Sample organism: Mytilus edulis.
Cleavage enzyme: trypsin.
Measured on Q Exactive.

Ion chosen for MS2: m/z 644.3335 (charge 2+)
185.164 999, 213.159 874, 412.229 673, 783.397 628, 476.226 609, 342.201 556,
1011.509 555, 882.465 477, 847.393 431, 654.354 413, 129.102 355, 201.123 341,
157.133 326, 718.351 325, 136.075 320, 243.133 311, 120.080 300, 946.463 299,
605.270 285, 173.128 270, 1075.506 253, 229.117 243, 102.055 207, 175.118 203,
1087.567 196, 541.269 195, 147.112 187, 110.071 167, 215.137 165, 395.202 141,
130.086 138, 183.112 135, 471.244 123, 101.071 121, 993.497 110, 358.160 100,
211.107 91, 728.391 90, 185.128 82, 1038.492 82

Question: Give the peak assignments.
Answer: 102.055 [immonium E], 175.118 [y1], 185.164 [a2], 213.159 [b2], 342.201 [b3], 358.160 [internal-EVE], 412.229 [y4-CH4SO], 471.244 [internal-LEVE], 476.226 [y4], 541.269 [y5-CH4SO], 605.270 [y5], 654.354 [y6-CH4SO], 718.351 [y6], 783.397 [y7-CH4SO], 847.393 [y7], 882.465 [y8-CH4SO], 946.463 [y8], 1011.509 [y9-CH4SO], 1075.506 [y9]

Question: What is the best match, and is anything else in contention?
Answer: VLEVEIEPGM[+15.9949]R - very strong, 99%

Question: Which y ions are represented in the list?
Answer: y1, y4, y5, y6, y7, y8 and y9.

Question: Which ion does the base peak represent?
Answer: mz=185.164; ion=a2; description=the first 2 residues (VL), charge 1+, minus CO